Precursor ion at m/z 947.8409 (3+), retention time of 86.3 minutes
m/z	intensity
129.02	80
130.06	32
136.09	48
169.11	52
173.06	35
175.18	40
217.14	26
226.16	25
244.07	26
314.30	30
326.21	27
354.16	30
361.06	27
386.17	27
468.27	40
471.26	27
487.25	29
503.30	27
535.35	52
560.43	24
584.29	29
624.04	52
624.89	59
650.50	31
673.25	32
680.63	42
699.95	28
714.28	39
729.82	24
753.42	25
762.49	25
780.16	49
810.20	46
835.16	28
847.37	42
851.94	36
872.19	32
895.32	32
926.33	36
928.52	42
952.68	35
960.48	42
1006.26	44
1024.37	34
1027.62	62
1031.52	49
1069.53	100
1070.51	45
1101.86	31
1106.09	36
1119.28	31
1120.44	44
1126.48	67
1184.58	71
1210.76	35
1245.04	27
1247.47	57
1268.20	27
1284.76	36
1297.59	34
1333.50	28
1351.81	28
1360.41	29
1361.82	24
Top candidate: AFREEFPELQIAILDPEELKSPAAK - 0.90
Formula: C130H205N31O40
Precursor mass error: +1.7 ppm
Backbone bonds with an ion: 11 of 24
Source protein: MGC86379 protein (pbdc1.S, Q66IP4)
Organism: Xenopus laevis
Residues whose order the peaks leave open: A1-F6, P7-E8, A12-I13, P16-E18, L19-S21, A23-K25
Fragment assignments:
386.17,y4
714.28,y7
1069.53,y10
535.35,y10++
1184.58,y11
1297.59,y12
1031.52,y19++
1006.26,b8
1119.28,b9
560.43,b9++
1247.47,b10
1360.41,b11
680.63,b11++
851.94,b22+++
129.02,y1-H2O
584.29,y6-NH3
1268.20,b22-H2O++
487.25,y9++ or b4-NH3
780.16,b6 or y21+++
1070.51,y10 isotope

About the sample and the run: The sample was obtained from Xenopus laevis. Sample details: material: egg extract; extract: biotinylated H3.3 N-terminal tail peptide pull-down, streptavidin beads. The peptides come from proteins digested with trypsin. Instrument = Orbitrap Fusion; fragmentation = HCD. MS2 resolution: low (0.5 m/z tolerance).